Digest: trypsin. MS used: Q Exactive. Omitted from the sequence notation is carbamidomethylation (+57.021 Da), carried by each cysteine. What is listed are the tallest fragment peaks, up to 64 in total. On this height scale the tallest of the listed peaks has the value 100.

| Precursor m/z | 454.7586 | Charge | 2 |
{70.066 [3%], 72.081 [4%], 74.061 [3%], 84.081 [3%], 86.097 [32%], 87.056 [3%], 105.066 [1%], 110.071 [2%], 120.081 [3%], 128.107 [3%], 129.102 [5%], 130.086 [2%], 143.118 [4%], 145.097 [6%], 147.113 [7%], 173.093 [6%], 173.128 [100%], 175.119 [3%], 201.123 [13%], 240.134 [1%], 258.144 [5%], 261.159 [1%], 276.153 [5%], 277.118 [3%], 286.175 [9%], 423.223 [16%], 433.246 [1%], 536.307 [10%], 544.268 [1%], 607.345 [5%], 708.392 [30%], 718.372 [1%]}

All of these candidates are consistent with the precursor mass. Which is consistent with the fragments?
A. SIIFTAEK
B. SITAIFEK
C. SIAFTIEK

B - SITAIFEK. A count of matched b and y ions gives 4 for A, 7 for B and 4 for C.

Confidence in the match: 99%
Peak assignments: 74.061 (immonium T); 84.081 (immonium K-NH3); 86.097 (immonium L/I); 120.081 (immonium F); 129.102 (y1-H2O); 130.086 (y1-NH3); 145.097 (TA-CO internal); 147.113 (y1); 173.093 (TA internal); 173.128 (a2); 201.123 (b2); 258.144 (y2-H2O); 261.159 (IF internal); 276.153 (y2); 277.118 (FE internal); 286.175 (ITA internal); 423.223 (y3); 433.246 (TAIF internal); 536.307 (y4); 607.345 (y5); 708.392 (y6)